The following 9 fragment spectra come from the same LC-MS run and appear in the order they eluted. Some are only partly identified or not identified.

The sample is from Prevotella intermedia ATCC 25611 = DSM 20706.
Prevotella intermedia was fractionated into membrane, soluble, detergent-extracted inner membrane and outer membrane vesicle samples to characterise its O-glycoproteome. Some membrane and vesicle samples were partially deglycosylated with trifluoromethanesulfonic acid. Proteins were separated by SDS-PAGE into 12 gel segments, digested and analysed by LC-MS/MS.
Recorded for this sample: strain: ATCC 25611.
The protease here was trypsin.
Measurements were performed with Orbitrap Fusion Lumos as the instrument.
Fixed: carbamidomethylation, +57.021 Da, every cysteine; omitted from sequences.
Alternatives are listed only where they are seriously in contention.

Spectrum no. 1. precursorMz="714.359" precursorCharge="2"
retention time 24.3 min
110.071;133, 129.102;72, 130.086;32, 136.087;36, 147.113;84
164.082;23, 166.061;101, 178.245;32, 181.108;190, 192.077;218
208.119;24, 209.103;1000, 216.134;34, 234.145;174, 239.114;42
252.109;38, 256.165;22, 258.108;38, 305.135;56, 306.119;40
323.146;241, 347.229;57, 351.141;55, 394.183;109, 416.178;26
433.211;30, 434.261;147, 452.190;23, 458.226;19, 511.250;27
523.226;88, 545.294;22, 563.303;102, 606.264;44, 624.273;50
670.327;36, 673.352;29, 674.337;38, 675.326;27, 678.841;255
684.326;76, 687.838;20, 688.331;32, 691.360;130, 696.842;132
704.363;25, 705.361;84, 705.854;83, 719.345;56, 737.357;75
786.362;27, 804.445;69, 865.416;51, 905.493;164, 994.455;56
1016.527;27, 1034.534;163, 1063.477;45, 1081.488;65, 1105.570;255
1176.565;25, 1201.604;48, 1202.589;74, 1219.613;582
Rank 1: AHNAETIQESLSK [very high]
Cleavages seen: 12 of 12 | Neutral mass: 1426.703 Da
Peaks accounted for: 110.071: imm(H), 129.102: y1-H2O, 130.086: y1-NH3, 147.113: y1, 181.108: a2, 209.103: b2, 216.134: y2-H2O, 234.145: y2, 252.109: int HN, 258.108: int QE, 305.135: b3-H2O, 306.119: b3-NH3, 323.146: b3, 347.229: y3, 394.183: b4, 416.178: int NAET, 433.211: b8^2, 434.261: y4, 452.190: int HNAE, 458.226: int IQES, 523.226: b5, 545.294: y5-H2O, 563.303: y5, 606.264: b6-H2O, 624.273: b6, 670.327: y12-NH3^2, 673.352: y6-H2O, 674.337: y6-NH3, 678.841: y12^2, 691.360: y6, 719.345: b7-H2O, 737.357: b7, 804.445: y7, 865.416: b8, 905.493: y8, 994.455: b9, 1016.527: y9-H2O, 1034.534: y9, 1063.477: b10-H2O, 1081.488: b10, 1105.570: y10, 1176.565: b11-H2O, 1201.604: y11-H2O, 1202.589: y11-NH3, 1219.613: y11

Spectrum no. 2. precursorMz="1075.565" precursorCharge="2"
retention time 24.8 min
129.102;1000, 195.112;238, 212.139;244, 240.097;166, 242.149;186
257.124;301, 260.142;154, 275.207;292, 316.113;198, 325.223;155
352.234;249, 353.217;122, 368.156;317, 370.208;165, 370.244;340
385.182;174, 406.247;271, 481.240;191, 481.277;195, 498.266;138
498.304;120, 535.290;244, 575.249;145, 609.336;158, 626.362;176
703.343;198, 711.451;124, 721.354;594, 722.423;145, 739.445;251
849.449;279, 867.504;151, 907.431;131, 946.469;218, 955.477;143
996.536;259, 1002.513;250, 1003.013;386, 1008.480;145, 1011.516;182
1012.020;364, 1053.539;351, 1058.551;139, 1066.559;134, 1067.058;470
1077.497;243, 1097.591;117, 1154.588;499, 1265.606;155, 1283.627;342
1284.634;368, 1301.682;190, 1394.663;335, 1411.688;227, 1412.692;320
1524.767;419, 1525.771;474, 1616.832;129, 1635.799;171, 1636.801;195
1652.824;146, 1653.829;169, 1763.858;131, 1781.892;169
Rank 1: LVIIGNEFDMAHALKTSYK [high]
Cleavages seen: 5 of 18 | Neutral mass: 2149.115 Da
Peaks accounted for: 129.102: y1-H2O, 498.266: y4, 609.336: y5-NH3, 626.362: y5, 722.423: b7-NH3, 739.445: b7, 1002.513: b18^2, 1003.013: b18^2 13C, 1066.559: prec-H2O^2, 1067.058: prec-NH3^2, 1394.663: b13-NH3, 1411.688: b13, 1412.692: b13 13C, 1524.767: b14, 1525.771: b14 13C, 1636.801: y14-H2O

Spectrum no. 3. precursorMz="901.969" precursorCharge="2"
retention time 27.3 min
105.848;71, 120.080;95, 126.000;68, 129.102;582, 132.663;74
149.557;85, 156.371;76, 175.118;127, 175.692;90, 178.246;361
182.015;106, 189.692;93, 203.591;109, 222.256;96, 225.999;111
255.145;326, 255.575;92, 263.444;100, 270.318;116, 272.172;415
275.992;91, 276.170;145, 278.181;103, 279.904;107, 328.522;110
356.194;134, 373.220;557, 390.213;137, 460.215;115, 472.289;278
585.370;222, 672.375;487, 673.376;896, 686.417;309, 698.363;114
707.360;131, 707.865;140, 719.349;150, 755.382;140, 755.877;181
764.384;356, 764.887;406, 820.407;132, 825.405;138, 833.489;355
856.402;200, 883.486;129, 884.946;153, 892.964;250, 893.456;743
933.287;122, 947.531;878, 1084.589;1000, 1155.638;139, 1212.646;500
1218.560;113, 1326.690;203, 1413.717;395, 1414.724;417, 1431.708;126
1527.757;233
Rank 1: FKNSNGAHNFTIVTPR [very high]
Cleavages seen: 14 of 15 | Neutral mass: 1801.923 Da
Peaks accounted for: 120.080: imm(F), 175.118: y1, 255.145: y2-NH3, 272.172: y2, 276.170: b2, 356.194: y3-NH3, 373.220: y3, 390.213: b3, 460.215: b4-NH3, 472.289: y4, 585.370: y5, 686.417: y6, 698.363: y13-H2O^2, 707.360: y13^2, 707.865: y13^2 13C, 719.349: b7, 755.382: y14-H2O^2, 755.877: y14-NH3^2, 764.384: y14^2, 764.887: y14^2 13C, 833.489: y7, 856.402: b8, 892.964: prec-H2O^2, 893.456: prec-NH3^2, 947.531: y8, 1084.589: y9, 1155.638: y10, 1212.646: y11, 1218.560: b11, 1326.690: y12, 1413.717: y13, 1414.724: y13 13C, 1527.757: y14

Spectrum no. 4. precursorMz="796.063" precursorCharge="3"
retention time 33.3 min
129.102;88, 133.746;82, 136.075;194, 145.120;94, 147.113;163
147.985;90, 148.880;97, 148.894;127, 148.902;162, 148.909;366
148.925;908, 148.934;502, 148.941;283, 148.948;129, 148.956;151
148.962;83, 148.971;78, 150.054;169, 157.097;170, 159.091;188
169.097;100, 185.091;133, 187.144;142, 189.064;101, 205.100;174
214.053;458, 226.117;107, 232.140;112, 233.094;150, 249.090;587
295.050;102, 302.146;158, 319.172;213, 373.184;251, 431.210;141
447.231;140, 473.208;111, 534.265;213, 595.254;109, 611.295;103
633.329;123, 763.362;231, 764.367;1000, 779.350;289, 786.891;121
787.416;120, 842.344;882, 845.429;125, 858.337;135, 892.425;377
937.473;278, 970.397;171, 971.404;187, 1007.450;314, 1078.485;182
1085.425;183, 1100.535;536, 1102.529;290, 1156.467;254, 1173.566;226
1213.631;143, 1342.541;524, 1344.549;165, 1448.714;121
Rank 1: TIANHLTDAYIASGNGPGVSYHK [high]
Cleavages seen: 9 of 22 | Neutral mass: 2385.167 Da
Peaks accounted for: 129.102: y1-H2O, 136.075: imm(Y), 147.113: y1, 187.144: a2, 447.231: y3, 534.265: y4, 633.329: y5, 763.362: b15-NH3^2, 787.416: y7, 937.473: b9, 1100.535: b10, 1102.529: y11, 1173.566: y12, 1213.631: b11

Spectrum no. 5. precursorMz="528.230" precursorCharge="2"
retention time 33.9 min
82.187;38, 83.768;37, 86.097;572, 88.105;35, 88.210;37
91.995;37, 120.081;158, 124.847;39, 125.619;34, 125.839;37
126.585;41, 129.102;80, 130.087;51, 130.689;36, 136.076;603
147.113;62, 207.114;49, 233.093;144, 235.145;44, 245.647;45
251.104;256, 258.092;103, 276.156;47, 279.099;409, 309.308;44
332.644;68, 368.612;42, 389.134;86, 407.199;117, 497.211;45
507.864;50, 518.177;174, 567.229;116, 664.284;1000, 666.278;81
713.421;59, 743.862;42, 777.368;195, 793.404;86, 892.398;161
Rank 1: YDIPCMEK [very high]
Cleavages seen: 7 of 7 | Neutral mass: 1054.445 Da
Peaks accounted for: 86.097: imm(L/I), 129.102: y1-H2O, 130.087: y1-NH3, 136.076: imm(Y), 147.113: y1, 251.104: a2, 258.092: int PC, 276.156: y2, 279.099: b2, 332.644: y5^2, 389.134: int PCM, 407.199: y3, 518.177: int PCME, 567.229: y4, 664.284: y5, 777.368: y6, 892.398: y7

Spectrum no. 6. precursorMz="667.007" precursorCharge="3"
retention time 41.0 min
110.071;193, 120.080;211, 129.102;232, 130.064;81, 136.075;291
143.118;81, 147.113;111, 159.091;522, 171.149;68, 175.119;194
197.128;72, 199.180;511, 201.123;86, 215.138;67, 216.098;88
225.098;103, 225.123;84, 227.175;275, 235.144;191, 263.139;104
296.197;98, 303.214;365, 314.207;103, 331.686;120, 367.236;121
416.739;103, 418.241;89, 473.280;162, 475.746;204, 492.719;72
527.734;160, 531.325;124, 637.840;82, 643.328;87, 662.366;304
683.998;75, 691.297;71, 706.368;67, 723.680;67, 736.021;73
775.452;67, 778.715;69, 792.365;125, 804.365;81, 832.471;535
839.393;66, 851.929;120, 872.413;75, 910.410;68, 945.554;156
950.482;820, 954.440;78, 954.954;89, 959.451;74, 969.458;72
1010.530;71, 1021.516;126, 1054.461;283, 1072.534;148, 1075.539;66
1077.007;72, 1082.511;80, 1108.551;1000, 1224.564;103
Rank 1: APQHSVGDFDLGLMLDKR [very high]
Cleavages seen: 11 of 17 | Neutral mass: 1997.999 Da
Peaks accounted for: 110.071: imm(H), 120.080: imm(F), 175.119: y1, 303.214: y2, 331.686: y5^2, 416.739: y7^2, 418.241: y3, 473.280: y8^2, 527.734: b10^2, 531.325: y4, 643.328: y17^3, 662.366: y5, 775.452: y6, 792.365: b8, 832.471: y7, 851.929: y15^2, 945.554: y8, 1054.461: b10, 1224.564: b12
Probably mixed in: IISAPFTDETIK/2 at m/z 667.86, with 147.113: y1, 227.175: b2, 314.207: b3, 950.482: y8, 1021.516: y9, 1108.551: y10

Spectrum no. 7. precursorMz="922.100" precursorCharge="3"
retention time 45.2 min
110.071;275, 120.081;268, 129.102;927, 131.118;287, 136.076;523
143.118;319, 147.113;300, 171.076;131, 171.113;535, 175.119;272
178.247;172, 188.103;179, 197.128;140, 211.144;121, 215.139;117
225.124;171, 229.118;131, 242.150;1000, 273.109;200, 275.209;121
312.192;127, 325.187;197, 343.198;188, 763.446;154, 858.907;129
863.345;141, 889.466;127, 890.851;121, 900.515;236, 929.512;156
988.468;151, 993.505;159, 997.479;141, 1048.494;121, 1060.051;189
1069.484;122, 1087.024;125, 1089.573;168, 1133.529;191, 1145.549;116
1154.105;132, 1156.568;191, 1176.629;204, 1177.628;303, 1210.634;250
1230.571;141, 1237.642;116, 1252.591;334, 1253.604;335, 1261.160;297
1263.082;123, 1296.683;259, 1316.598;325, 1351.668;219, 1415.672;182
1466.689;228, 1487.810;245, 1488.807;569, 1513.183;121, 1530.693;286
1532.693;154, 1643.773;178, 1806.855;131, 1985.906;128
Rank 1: IQLSDASNEYIDVCYDDSLM[+15.9949]LKR [high]
Cleavages seen: 10 of 22 | Neutral mass: 2763.278 Da
Peaks accounted for: 136.076: imm(Y), 175.119: y1, 225.124: b2-NH3, 242.150: b2, 763.446: y6, 929.512: y8-CH4SO, 993.505: y8, 1156.568: y9, 1316.598: y10, 1351.668: y11-CH4SO, 1415.672: y11, 1466.689: y12-CH4SO, 1530.693: y12, 1643.773: y13, 1806.855: y14

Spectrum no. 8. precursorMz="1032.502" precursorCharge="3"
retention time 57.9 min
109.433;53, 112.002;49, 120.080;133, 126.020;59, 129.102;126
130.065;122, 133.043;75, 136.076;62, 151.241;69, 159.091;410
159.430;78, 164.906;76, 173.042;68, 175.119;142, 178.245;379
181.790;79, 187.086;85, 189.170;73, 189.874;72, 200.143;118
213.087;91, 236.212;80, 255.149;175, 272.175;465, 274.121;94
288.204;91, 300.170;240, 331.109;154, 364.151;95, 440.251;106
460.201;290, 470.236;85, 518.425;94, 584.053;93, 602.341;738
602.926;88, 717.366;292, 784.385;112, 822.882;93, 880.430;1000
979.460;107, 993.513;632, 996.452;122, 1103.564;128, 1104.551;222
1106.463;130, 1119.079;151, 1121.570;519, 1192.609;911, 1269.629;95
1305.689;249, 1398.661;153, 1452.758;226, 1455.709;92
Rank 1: WLCTSPDPVKDQTDFLAQIYDWQLR [very high]
Cleavages seen: 12 of 24 | Neutral mass: 3094.484 Da
Peaks accounted for: 120.080: imm(F), 133.043: imm(C(cam)), 136.076: imm(Y), 159.091: imm(W), 175.119: y1, 213.087: int PD, 272.175: a2, 274.121: int LC, 288.204: y2, 300.170: b2, 364.151: int TDF, 440.251: int DPVK, 460.201: b3, 602.341: y4, 717.366: y5, 880.430: y6, 979.460: b17-NH3^2, 993.513: y7, 1103.564: y8-H2O, 1104.551: y8-NH3, 1121.570: y8, 1192.609: y9, 1305.689: y10, 1398.661: y23^2, 1452.758: y11

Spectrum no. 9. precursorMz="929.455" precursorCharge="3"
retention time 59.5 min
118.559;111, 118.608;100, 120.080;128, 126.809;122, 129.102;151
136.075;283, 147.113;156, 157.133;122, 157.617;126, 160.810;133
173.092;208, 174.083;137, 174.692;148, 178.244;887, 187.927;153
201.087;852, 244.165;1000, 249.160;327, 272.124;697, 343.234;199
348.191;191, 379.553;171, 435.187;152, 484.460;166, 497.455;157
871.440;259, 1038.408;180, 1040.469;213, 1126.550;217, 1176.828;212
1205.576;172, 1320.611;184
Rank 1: AEAIYLLGDMFDFWDEYKHVVPK [low]
Neutral mass: 2785.343 Da
Peaks accounted for: 120.080: imm(F), 129.102: y1-H2O, 136.075: imm(Y), 147.113: y1, 173.092: a2, 201.087: b2, 244.165: y2, 272.124: b3, 343.234: y3, 348.191: int AIY